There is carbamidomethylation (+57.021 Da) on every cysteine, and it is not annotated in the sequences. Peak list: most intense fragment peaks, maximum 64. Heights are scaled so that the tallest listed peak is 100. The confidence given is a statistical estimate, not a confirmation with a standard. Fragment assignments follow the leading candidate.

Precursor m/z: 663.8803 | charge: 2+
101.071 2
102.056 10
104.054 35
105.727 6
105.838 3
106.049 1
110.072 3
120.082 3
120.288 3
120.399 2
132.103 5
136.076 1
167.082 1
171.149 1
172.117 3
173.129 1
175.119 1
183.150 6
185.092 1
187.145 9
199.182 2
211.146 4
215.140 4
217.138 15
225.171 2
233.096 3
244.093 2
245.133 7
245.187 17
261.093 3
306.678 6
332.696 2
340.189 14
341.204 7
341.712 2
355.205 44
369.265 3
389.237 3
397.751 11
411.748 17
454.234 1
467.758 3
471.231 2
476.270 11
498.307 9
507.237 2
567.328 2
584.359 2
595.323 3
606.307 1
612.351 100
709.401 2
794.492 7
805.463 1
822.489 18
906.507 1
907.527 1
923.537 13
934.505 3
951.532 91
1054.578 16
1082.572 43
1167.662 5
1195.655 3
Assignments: 132.10 -> y1; 245.19 -> y2; 369.27 -> b3; 498.31 -> b4; 612.35 -> b5; 306.68 -> b5++; 709.40 -> b6; 355.21 -> b6++; 822.49 -> b7; 411.75 -> b7++; 951.53 -> b8; 476.27 -> b8++; 1082.57 -> b9; 1195.66 -> b10; 595.32 -> b5-NH3; 805.46 -> b7-NH3; 934.51 -> b8-NH3; 467.76 -> b8-NH3++; 584.36 -> a5; 794.49 -> a7; 923.54 -> a8; 1054.58 -> a9; 1167.66 -> a10; 183.15 -> internal PL-CO; 211.15 -> internal PL; 217.14 -> internal ML-CO; 233.10 -> internal EM-CO; 244.09 -> internal EN; 245.13 -> internal ML; 261.09 -> internal EM; 340.19 -> internal PLE; 454.23 -> internal ENPL; 471.23 -> internal PLEM; 102.06 -> E immonium; 104.05 -> M immonium
Call: RIVENPLEMLI [confident, 99%]
Precursor mass error: +6.3 ppm; Bonds covered: 8 of 10; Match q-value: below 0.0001; Protein: Acetyltransferase component of pyruvate dehydrogenase complex (LAT1, Q5AGX8); Organism: Candida albicans

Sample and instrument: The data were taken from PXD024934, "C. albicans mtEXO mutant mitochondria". Species sampled: Candida albicans. Conditions of this sample: material: isolated mitochondria; extract: FASP trypsin digest. Digestion: trypsin. Acquisition: HCD on LTQ Orbitrap Elite.